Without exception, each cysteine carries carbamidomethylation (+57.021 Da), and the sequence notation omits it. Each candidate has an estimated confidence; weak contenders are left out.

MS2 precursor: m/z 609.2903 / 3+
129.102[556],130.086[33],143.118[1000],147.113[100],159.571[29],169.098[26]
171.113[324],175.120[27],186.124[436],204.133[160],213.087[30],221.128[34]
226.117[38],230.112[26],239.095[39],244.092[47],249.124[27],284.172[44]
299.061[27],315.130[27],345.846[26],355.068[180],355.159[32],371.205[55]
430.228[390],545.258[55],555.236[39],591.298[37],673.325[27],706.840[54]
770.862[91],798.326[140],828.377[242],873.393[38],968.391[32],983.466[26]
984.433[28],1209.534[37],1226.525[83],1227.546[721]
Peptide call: AVDGAGKPGAEEAQDPEGK, probability 0.99
Mods: none | Chemical formula: C75H120N22O31 | Explained intensity: 83% | Bonds covered: 9 of 18 | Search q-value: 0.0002 | Taxon: Homo sapiens | Cleavage: one end was not made by the enzyme
Peak annotations:
- y1, 147.113
- y2, 204.133
- y4, 430.228
- y5, 545.258
- y8, 873.393
- y12, 1227.546
- y14++, 706.840
- y16++, 770.862
- y17++, 828.377
- b2, 171.113
- y1-H2O, 129.102
- y1-NH3, 130.086
- y2-H2O, 186.124
- y9-H2O, 984.433
- y12-H2O, 1209.534
- a2, 143.118
- internal DP, 213.087
- internal PGA, 226.117
- internal QD, 244.092
- internal AQD, 315.130
- internal PGAE, 355.159
- internal PGAEEA, 555.236

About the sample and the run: Source organism: Homo sapiens. Conditions of this sample: material: cerebrospinal fluid. The proteins had been digested by trypsin. Acquired on Q Exactive. Where isotope peaks gave a fragment's charge, it was converted to its singly charged m/z.